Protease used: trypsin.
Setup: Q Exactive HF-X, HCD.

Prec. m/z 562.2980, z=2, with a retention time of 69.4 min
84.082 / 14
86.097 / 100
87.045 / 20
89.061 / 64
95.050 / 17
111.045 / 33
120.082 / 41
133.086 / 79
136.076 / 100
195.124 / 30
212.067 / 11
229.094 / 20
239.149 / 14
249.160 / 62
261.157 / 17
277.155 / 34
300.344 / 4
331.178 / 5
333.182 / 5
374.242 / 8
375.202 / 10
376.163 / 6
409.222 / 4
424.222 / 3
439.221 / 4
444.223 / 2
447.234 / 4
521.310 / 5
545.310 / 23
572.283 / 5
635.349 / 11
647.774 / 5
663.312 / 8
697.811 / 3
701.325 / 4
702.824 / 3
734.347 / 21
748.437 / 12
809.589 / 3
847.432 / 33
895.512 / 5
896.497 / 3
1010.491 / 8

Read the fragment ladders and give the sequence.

The neutral mass calculated from the precursor m/z 562.2980 and charge 2+ is 1122.581 Da.

From the C-terminus, the y series, with water plus one proton (19.018) as its origin:
y2 261.157: +242.139 = a mass that would fit E + L/I, or K + N
y3 374.242: +113.085 = L/I
y4 521.310: +147.068 = F
y5 635.349: +114.039 = N
y6 748.437: +113.088 = L/I
y7 895.512: +147.075 = F
Last y -> MH+ (whole peptide): 228.08 = a mass that would fit M + P, or N + N

With a proton (1.007) as the starting point, the b ladder from the N-terminus reads:
b2 229.094: +228.087 = a mass that would fit M + P, or N + N
b3 376.163: +147.069 = F

Sequence with mass gaps: <228.087>FLNFL<242.139>. Any L could be I.

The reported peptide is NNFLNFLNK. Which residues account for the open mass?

228.087 = NN (calculated 228.086)
242.139 = NK (calculated 242.138)
The whole peptide comes to 1122.582 Da, against 1122.581 measured.

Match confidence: high
Marked peaks: 86.097 = L/I immonium, 120.082 = F immonium, 229.094 = b2, 261.157 = y2, 84.082 = K-NH3 immonium, 748.437 = y6, 635.349 = y5, 212.067 = b2-NH3, 375.202 = int(NFL), 374.242 = y3, 376.163 = b3, 895.512 = y7, 521.310 = y4